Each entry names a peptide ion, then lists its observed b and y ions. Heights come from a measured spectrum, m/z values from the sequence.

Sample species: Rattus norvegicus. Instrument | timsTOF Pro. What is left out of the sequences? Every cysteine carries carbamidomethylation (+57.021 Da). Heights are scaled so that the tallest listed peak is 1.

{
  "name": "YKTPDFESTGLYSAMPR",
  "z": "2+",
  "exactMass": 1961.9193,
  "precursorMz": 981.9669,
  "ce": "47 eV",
  "peak_list": [[292.166,1.00,"b2"],[393.213,0.81,"b3"],[403.212,0.99,"y3"],[561.281,0.38,"y5"],[605.293,0.49,"b5"],[724.345,0.73,"y6"],[752.361,0.50,"b6"],[881.404,0.36,"b7"],[894.450,0.20,"y8"],[995.498,0.51,"y9"],[1082.530,0.51,"y10"],[1358.641,0.47,"y12"],[1570.721,0.27,"y14"]]
}

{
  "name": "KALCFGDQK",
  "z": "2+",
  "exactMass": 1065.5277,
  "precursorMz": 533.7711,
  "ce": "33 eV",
  "peak_list": [[275.171,0.45,"y2"],[313.223,0.57,"b3"],[390.198,0.47,"y3"],[447.220,0.75,"y4"],[754.319,0.60,"y6"],[792.371,1.00,"b7"],[867.403,0.11,"y7"],[920.429,0.60,"b8"],[938.440,0.66,"y8"]]
}

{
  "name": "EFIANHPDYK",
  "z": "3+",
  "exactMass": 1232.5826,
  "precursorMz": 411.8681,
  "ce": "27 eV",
  "peak_list": [[310.176,0.48,"y2"],[330.161,0.30,"y5^2"],[387.182,0.14,"y6^2"],[422.701,0.37,"y7^2"],[425.203,0.47,"y3"],[479.243,0.62,"y8^2"],[522.256,1.00,"y4"],[552.777,0.17,"y9^2"],[659.315,0.14,"y5"],[773.358,0.26,"y6"],[844.395,0.38,"y7"],[957.479,0.08,"y8"]]
}